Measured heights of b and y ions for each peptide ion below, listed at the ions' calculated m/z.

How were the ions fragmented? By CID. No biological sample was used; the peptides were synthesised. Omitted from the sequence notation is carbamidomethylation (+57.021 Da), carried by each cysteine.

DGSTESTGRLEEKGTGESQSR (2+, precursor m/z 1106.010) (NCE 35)
361.135=0.03 <b4>,
390.210=0.30 <y3>,
477.242=5.25 <y4>,
490.178=0.21 <b5>,
567.257=0.06 <b11²⁺>,
577.210=0.11 <b6>,
604.281=0.07 <y11²⁺>,
606.284=0.43 <y5>,
660.823=0.10 <y12²⁺>,
663.306=0.57 <y6>,
678.258=0.02 <b7>,
724.337=0.03 <b14²⁺>,
735.279=0.08 <b8>,
738.874=1.06 <y13²⁺>,
764.353=0.84 <y7>,
767.384=1.14 <y14²⁺>,
803.371=0.72 <b16²⁺>,
817.908=0.88 <y15²⁺>,
821.375=5.11 <y8>,
861.424=11.89 <y16²⁺>,
891.380=1.46 <b9>,
925.946=0.72 <y17²⁺>,
949.470=10.46 <y9>,
975.438=0.29 <b19²⁺>,
976.469=1.69 <y18²⁺>,
1004.464=0.84 <b10>,
1018.954=4.56 <b20²⁺>,
1019.985=2.33 <y19²⁺>,
1048.496=100.00 <y20²⁺>,
1078.512=6.97 <y10>,
1133.507=4.57 <b11>,
1207.555=1.54 <y11>,
1262.550=6.29 <b12>,
1320.639=2.73 <y12>,
1390.645=2.80 <b13>,
1447.666=0.44 <b14>,
1533.762=0.06 <y14>,
1548.714=0.34 <b15>,
1605.735=0.35 <b16>,
1634.809=0.06 <y15>,
1721.841=0.04 <y16>,
1734.778=3.15 <b17>,
1821.810=0.11 <b18>,
1949.868=0.12 <b19>,
1951.932=0.06 <y18>

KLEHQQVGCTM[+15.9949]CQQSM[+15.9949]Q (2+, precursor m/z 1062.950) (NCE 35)
371.229=3.62 <b3>,
381.144=1.72 <y3>,
508.288=9.70 <b4>,
509.202=5.59 <y4>,
591.290=0.79 <b10²⁺>,
636.346=13.75 <b5>,
637.261=4.78 <y5>,
764.405=17.88 <b6>,
797.292=16.53 <y6>,
808.853=2.99 <b13²⁺>,
863.473=85.35 <b7>,
872.882=33.03 <b14²⁺>,
916.398=27.64 <b15²⁺>,
920.495=13.71 <b8>,
942.361=2.34 <y15²⁺>,
944.327=14.93 <y7>,
989.916=65.77 <b16²⁺>,
998.903=100.00 <y16²⁺>,
1045.375=55.37 <y8>,
1080.526=24.90 <b9>,
1181.573=19.23 <b10>,
1205.405=7.25 <y9>,
1262.427=36.84 <y10>,
1328.609=22.73 <b11>,
1361.495=14.67 <y11>,
1488.639=7.34 <b12>,
1489.554=13.85 <y12>,
1616.698=18.46 <b13>,
1617.612=11.99 <y13>,
1744.756=11.29 <b14>,
1754.671=12.08 <y14>

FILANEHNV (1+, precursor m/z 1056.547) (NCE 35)
369.188=24.08 <y3>,
374.244=0.93 <b3>,
445.281=2.62 <b4>,
498.231=7.50 <y4>,
559.324=3.60 <b5>,
612.274=17.47 <y5>,
683.311=35.38 <y6>,
688.366=12.88 <b6>,
796.395=48.24 <y7>,
825.425=92.14 <b7>,
909.479=3.30 <y8>,
939.468=100.00 <b8>

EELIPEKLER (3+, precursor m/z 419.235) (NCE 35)
175.119=0.16 <y1>,
209.126=0.08 <y3²⁺>,
259.092=0.19 <b2>,
273.174=0.22 <y4²⁺>,
304.162=0.13 <y2>,
337.695=0.44 <y5²⁺>,
372.177=0.07 <b3>,
386.222=100.00 <y6²⁺>,
442.764=4.79 <y7²⁺>,
485.261=0.04 <b4>,
499.306=3.12 <y8²⁺>,
545.341=0.10 <y4>,
582.313=0.02 <b5>,
771.436=0.02 <y6>,
839.451=0.01 <b7>

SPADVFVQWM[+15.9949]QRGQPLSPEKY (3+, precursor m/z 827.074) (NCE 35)
256.129=1.64 <b3>,
310.176=2.48 <y2>,
312.155=0.13 <y5²⁺>,
371.156=8.23 <b4>,
417.224=0.94 <y7²⁺>,
439.219=0.27 <y3>,
470.225=9.13 <b5>,
481.253=0.06 <y8²⁺>,
509.764=0.24 <y9²⁺>,
536.271=11.72 <y4>,
587.814=2.21 <y10²⁺>,
617.293=4.82 <b6>,
623.304=8.79 <y5>,
651.844=1.27 <y11²⁺>,
716.361=4.91 <b7>,
725.361=7.78 <y12²⁺>,
731.351=3.80 <b12²⁺>,
736.388=3.14 <y6>,
759.862=1.31 <b13²⁺>,
818.401=5.82 <y13²⁺>,
833.440=8.20 <y7>,
844.420=2.79 <b8>,
872.417=1.05 <b15²⁺>,
882.430=29.10 <y14²⁺>,
928.959=10.49 <b16²⁺>,
931.965=44.19 <y15²⁺>,
961.499=0.39 <y8>,
972.475=14.64 <b17²⁺>,
1005.499=100.00 <y16²⁺>,
1018.520=2.67 <y9>,
1030.499=3.31 <b9>,
1055.033=34.01 <y17²⁺>,
1085.523=3.11 <b19²⁺>,
1112.546=40.38 <y18²⁺>,
1148.065=38.21 <y19²⁺>,
1149.570=8.01 <b20²⁺>,
1174.621=0.42 <y10>,
1177.535=3.49 <b10>,
1196.591=0.88 <y20²⁺>,
1302.680=0.16 <y11>,
1305.593=0.73 <b11>,
1449.715=0.15 <y12>,
1461.694=0.13 <b12>,
1518.716=0.25 <b13>,
1646.774=1.85 <b14>,
1763.853=0.03 <y14>,
1856.911=0.14 <b16>,
1862.922=0.02 <y15>,
1943.943=0.13 <b17>

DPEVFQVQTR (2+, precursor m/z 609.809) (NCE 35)
175.119=0.53 <y1>,
213.087=4.39 <b2>,
276.167=7.67 <y2>,
316.180=0.11 <y5²⁺>,
342.130=34.42 <b3>,
389.714=1.54 <y6²⁺>,
404.225=17.92 <y3>,
439.248=0.29 <y7²⁺>,
441.198=36.25 <b4>,
503.294=21.57 <y4>,
503.769=21.57 <y8²⁺>,
552.296=7.73 <y9²⁺>,
588.266=16.70 <b5>,
631.352=23.29 <y5>,
716.325=10.88 <b6>,
778.421=100.00 <y6>,
815.393=14.62 <b7>,
877.489=17.15 <y7>,
943.452=6.32 <b8>,
1006.532=3.87 <y8>,
1044.500=3.16 <b9>,
1103.584=0.03 <y9>

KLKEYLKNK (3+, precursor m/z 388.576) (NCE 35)
131.081=0.37 <y2²⁺>,
147.113=4.73 <y1>,
185.644=0.81 <b3²⁺>,
195.129=1.16 <y3²⁺>,
242.186=7.02 <b2>,
250.166=1.33 <b4²⁺>,
251.671=3.25 <y4²⁺>,
261.156=8.31 <y2>,
331.697=3.59 <b5²⁺>,
333.203=41.72 <y5²⁺>,
388.239=0.87 <b6²⁺>,
389.251=1.15 <y3>,
397.724=1.96 <y6²⁺>,
452.287=15.59 <b7²⁺>,
461.771=29.81 <y7²⁺>,
499.324=4.59 <b4>,
502.335=6.48 <y4>,
518.313=100.00 <y8²⁺>,
662.387=1.33 <b5>,
665.398=3.31 <y5>,
775.471=1.91 <b6>,
794.441=6.46 <y6>,
903.566=0.59 <b7>,
922.536=0.08 <y7>

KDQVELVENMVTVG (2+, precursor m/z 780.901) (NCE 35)
244.129=2.80 <b2>,
276.155=8.69 <y3>,
372.188=3.67 <b3>,
375.224=5.04 <y4>,
471.251=13.07 <b8²⁺>,
471.256=13.07 <b4>,
506.264=3.31 <y5>,
528.272=3.40 <b9²⁺>,
600.299=21.48 <b5>,
620.307=12.98 <y6>,
643.326=16.35 <b11²⁺>,
693.850=69.68 <b12²⁺>,
713.383=25.42 <b6>,
743.385=100.00 <b13²⁺>,
749.350=36.35 <y7>,
812.451=66.89 <b7>,
848.418=5.61 <y8>,
941.494=15.58 <b8>,
961.502=5.25 <y9>,
1055.537=7.21 <b9>,
1090.545=2.76 <y10>,
1186.577=12.31 <b10>,
1189.613=2.19 <y11>,
1285.646=43.16 <b11>,
1317.672=1.58 <y12>,
1386.693=7.59 <b12>,
1432.699=0.17 <y13>

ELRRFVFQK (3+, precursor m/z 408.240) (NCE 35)
138.089=0.11 <y2²⁺>,
147.113=10.95 <y1>,
200.121=0.45 <b3²⁺>,
211.624=0.91 <y3²⁺>,
243.134=0.78 <b2>,
261.158=1.70 <y4²⁺>,
275.171=2.01 <y2>,
278.172=7.54 <b4²⁺>,
351.706=3.97 <b5²⁺>,
401.240=8.88 <b6²⁺>,
412.742=0.71 <y6²⁺>,
422.240=10.34 <y3>,
474.774=56.30 <b7²⁺>,
521.308=6.61 <y4>,
538.804=100.00 <b8²⁺>,
555.336=1.97 <b4>,
668.377=5.58 <y5>,
702.405=0.53 <b5>,
801.473=0.35 <b6>,
824.478=0.13 <y6>,
948.541=0.50 <b7>

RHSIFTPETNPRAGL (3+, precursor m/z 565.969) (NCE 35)
189.123=0.34 <y2>,
191.103=0.24 <b3²⁺>,
247.645=1.37 <b4²⁺>,
257.161=1.50 <y5²⁺>,
260.160=1.70 <y3>,
294.167=1.70 <b2>,
314.182=1.22 <y6²⁺>,
321.180=4.67 <b5²⁺>,
364.706=4.05 <y7²⁺>,
371.703=30.66 <b6²⁺>,
381.199=1.65 <b3>,
416.262=1.72 <y4>,
420.230=1.94 <b7²⁺>,
429.227=0.74 <y8²⁺>,
477.754=100.00 <y9²⁺>,
484.751=18.86 <b8²⁺>,
494.283=17.15 <b4>,
513.314=39.89 <y5>,
528.278=21.47 <y10²⁺>,
535.275=18.09 <b9²⁺>,
592.296=37.04 <b10²⁺>,
601.812=10.41 <y11²⁺>,
627.357=13.89 <y6>,
640.823=2.79 <b11²⁺>,
641.352=16.85 <b5>,
658.354=1.96 <y12²⁺>,
701.870=1.40 <y13²⁺>,
718.873=4.86 <b12²⁺>,
728.405=15.25 <y7>,
742.399=58.20 <b6>,
754.392=1.02 <b13²⁺>,
770.399=1.69 <y14²⁺>,
839.452=0.99 <b7>,
857.448=4.69 <y8>,
954.500=22.03 <y9>,
968.495=3.86 <b8>,
1055.548=1.01 <y10>,
1069.542=0.59 <b9>,
1183.585=0.22 <b10>,
1202.616=0.19 <y11>

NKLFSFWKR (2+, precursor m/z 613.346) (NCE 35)
175.119=3.59 <y1>,
243.145=15.23 <b2>,
252.152=1.23 <b4²⁺>,
303.214=3.20 <y2>,
356.229=23.21 <b3>,
362.200=0.96 <y5²⁺>,
369.203=1.10 <b6²⁺>,
462.242=2.58 <b7²⁺>,
489.293=6.32 <y3>,
492.277=5.61 <y7²⁺>,
503.298=12.66 <b4>,
526.290=3.14 <b8²⁺>,
556.324=20.53 <y8²⁺>,
590.330=14.38 <b5>,
636.362=8.21 <y4>,
723.394=30.71 <y5>,
737.398=2.55 <b6>,
870.462=100.00 <y6>,
923.477=4.25 <b7>,
983.546=66.99 <y7>,
1051.572=12.70 <b8>,
1111.641=0.13 <y8>

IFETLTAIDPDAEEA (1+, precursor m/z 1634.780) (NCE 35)
491.250=1.80 <b4>,
534.204=1.45 <y5>,
604.334=6.62 <b5>,
631.257=52.15 <y6>,
705.382=7.02 <b6>,
746.284=45.31 <y7>,
776.419=48.58 <b7>,
859.368=34.40 <y8>,
889.503=96.48 <b8>,
930.405=34.99 <y9>,
1004.530=100.00 <b9>,
1031.453=42.80 <y10>,
1101.583=5.91 <b10>,
1144.537=21.57 <y11>,
1216.610=8.63 <b11>,
1245.584=14.27 <y12>,
1287.647=28.98 <b12>,
1374.627=12.79 <y13>,
1416.689=62.16 <b13>,
1521.696=3.09 <y14>,
1545.732=87.16 <b14>

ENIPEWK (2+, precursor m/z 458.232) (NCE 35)
147.113=0.47 <y1>,
244.093=2.45 <b2>,
280.147=2.32 <y4²⁺>,
333.192=4.58 <y2>,
336.689=1.13 <y5²⁺>,
357.177=3.96 <b3>,
393.711=0.10 <y6²⁺>,
454.230=0.02 <b4>,
462.235=0.64 <y3>,
559.287=100.00 <y4>,
583.272=1.50 <b5>,
672.372=2.82 <y5>,
769.352=0.53 <b6>,
786.414=0.12 <y6>

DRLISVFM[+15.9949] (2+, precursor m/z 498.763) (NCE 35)
166.053=20.12 <y1>,
272.135=2.96 <b2>,
293.171=0.06 <b5²⁺>,
313.122=100.00 <y2>,
385.219=11.51 <b3>,
412.190=6.74 <y3>,
416.240=1.93 <b7²⁺>,
441.249=0.74 <y7²⁺>,
585.336=8.54 <b5>,
612.306=1.98 <y5>,
684.404=75.20 <b6>,
725.390=1.65 <y6>,
831.472=42.60 <b7>